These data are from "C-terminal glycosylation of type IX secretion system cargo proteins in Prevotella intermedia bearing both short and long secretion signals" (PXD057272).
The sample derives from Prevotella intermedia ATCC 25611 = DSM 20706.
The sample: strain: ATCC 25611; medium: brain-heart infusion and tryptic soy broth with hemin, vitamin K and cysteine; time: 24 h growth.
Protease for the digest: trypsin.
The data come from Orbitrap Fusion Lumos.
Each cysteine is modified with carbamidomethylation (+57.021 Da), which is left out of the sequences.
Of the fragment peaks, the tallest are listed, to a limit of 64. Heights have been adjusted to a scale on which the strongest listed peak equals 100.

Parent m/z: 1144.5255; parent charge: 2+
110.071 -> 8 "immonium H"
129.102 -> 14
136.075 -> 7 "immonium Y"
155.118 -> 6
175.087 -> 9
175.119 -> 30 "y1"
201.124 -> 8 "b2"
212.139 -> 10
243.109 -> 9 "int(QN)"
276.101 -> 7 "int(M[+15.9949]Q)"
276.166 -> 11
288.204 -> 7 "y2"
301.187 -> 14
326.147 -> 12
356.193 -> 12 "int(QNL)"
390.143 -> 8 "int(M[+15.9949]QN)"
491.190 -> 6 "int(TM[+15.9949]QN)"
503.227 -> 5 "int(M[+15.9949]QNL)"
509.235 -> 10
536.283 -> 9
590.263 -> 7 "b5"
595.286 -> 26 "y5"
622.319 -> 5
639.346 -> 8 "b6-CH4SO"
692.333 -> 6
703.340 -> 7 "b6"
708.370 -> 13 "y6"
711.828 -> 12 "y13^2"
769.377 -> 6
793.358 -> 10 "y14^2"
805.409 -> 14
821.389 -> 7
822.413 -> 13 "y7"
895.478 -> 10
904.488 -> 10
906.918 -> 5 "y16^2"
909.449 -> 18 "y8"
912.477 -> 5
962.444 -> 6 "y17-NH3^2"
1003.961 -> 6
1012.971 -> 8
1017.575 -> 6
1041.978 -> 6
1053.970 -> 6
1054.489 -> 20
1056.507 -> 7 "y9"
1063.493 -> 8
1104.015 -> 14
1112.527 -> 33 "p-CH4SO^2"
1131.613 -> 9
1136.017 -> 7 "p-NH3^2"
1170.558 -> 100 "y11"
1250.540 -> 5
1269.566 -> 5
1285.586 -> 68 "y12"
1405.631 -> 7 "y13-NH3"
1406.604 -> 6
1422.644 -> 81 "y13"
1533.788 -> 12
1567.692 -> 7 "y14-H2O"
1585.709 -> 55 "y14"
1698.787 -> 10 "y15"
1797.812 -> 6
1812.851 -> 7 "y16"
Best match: VTM[+15.9949]QNLYHDGGFSNIGM[+31.9898]SLR
Conf.: 85%
Molecular formula: C96H150N28O33S2 | Monoisotopic mass: 2287.0362 Da | Bonds covered: 14 of 19 | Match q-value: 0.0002 | Measured neutral mass: 2287.036 Da